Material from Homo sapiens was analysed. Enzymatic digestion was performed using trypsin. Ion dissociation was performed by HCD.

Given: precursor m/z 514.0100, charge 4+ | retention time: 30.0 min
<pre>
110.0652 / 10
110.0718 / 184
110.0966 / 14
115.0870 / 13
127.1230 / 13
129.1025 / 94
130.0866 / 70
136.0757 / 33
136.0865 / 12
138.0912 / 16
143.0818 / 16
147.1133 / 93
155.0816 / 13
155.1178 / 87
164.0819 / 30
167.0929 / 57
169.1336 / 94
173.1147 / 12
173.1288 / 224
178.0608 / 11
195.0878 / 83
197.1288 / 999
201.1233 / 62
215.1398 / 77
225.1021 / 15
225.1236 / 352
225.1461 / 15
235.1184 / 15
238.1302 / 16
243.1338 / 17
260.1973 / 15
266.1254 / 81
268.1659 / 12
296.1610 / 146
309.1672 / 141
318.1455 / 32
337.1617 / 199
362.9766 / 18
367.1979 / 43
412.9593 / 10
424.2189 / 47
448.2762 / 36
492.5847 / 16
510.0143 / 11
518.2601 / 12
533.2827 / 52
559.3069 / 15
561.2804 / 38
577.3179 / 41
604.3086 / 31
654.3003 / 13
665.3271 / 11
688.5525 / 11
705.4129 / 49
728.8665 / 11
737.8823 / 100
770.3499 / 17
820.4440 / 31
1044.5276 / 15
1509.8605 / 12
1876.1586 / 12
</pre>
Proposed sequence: (ac)-SLAAGHPGYISHDKETSIK
Confidence in the match: probable, 90%
Chemical formula: C90H141N25O30 | Monoisotopic mass: 2052.0276 Da | Error: -8.1 ppm | Bonds covered: 9 of 18 | Protein match: Folliculin (FLCN, Q8NFG4) | Location: 87-105 | Measured neutral mass: 2052.011 Da
Interpreted peaks: [(110.07, "Imm-H"), (129.10, "y1-H2O"), (130.09, "y1-NH3"), (136.08, "Imm-Y"), (147.11, "y1"), (215.14, "a2"), (225.12, "b2-H2O"), (243.13, "b2"), (260.20, "y2"), (266.13, "int. AGH"), (296.16, "b3-H2O"), (318.15, "int. PGY"), (337.16, "int. AAGH"), (367.20, "b4-H2O"), (424.22, "b5-H2O"), (448.28, "y4"), (518.26, "int. PGYIS"), (559.31, "y5-H2O"), (561.28, "b6-H2O"), (577.32, "y5"), (604.31, "y17^3"), (705.41, "y6"), (728.87, "y13-H2O^2"), (737.88, "y13^2"), (820.44, "y7"), (1044.53, "y9")]